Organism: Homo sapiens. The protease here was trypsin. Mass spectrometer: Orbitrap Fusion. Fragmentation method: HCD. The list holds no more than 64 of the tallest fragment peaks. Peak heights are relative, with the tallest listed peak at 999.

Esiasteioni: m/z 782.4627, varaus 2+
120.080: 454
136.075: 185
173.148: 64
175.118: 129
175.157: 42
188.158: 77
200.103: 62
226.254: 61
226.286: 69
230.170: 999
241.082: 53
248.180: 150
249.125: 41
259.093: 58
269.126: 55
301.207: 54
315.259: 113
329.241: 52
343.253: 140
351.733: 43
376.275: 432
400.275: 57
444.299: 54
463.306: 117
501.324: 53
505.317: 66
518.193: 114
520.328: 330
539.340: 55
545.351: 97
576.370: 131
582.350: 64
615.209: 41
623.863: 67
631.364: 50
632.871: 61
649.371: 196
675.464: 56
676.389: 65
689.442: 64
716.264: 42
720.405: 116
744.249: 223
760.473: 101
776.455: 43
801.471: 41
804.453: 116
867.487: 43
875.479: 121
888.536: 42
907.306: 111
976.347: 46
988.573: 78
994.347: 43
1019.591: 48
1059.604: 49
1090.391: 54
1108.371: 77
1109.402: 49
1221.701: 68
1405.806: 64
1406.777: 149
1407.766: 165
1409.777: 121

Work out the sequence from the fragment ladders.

With a charge of 2+, the precursor at m/z 782.4627 amounts to 1562.911 Da as a neutral molecule.

y series | from C-terminus | start H2O + H+ (19.018):
y1 376.275: +357.257 = K(+229.16)
y2 505.317: +129.042 = E
y4 689.442: +184.125 = perhaps A + L/I (order unknown)
y5 760.473: +71.031 = A
y6 888.536: +128.063 = Q
y7 1019.591: +131.055 = M
Gap from the last y ion to MH+: 544.33 = an unassigned stretch

b series, reading in from the N-terminus, initial value a proton (1.007):
b1 343.253: +342.246 = L/I with the terminal +229.16
b2 444.299: +101.046 = T
b3 545.351: +101.052 = T
b4 676.389: +131.038 = M
b5 804.453: +128.064 = Q
b6 875.479: +71.026 = A
b7 988.573: +113.094 = L/I
b8 1059.604: +71.031 = A
MH+ minus water minus the last b ion: 486.30 = perhaps E + K(+229.16) (order unknown)

(tmt)-LTTMQALAEK(tmt) is the matched peptide, and its calculated mass is 1562.911 Da. The mass differences alone cannot distinguish L from I.

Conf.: almost certain
Labelled peaks: y1 +K(tmt) (376.275), y2 +E (505.317), y4 +LA (689.442), y5 +A (760.473), y6 +Q (888.536), y7 +M (1019.591), b1 +(tmt)-L (343.253), b2 +T (444.299), b3 +T (545.351), b4 +M (676.389), b5 +Q (804.453), b6 +A (875.479), b7 +L (988.573), b8 +A (1059.604), a1 (315.259), a5 (776.455), tag ion (230.170)